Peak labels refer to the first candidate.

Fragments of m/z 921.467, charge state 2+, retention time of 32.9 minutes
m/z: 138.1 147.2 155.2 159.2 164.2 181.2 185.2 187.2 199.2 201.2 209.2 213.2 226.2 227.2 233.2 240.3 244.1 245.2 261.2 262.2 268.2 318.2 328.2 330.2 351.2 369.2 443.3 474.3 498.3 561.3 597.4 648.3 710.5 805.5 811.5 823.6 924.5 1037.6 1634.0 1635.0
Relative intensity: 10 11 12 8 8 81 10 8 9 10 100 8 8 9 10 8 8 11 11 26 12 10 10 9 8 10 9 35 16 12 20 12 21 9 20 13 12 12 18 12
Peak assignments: {"147.2": "y1 +K", "262.2": "y2 +D", "474.3": "y4 +PD", "561.3": "y5 +S", "648.3": "y6 +S", "811.5": "y7 +Y", "924.5": "y8 +I", "1037.6": "y9 +I", "1634.0": "y15", "209.2": "b2 +HA", "805.5": "b8", "244.1": "y2-H2O", "245.2": "y2-NH3", "181.2": "a2", "1635.0": "y15 13C"}
Peptide: HAPGLTEVIIYSSPDDK (99%)
PTMs: none; Theoretical neutral mass: 1840.9207 Da; Explained intensity: 59%; Species: Apis mellifera

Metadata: The sample under study is from Apis mellifera. Enzyme used for proteolysis: trypsin. Acquired on Orbitrap Exploris 240 with HCD. The fragment scans are low resolution (about ±0.5 m/z).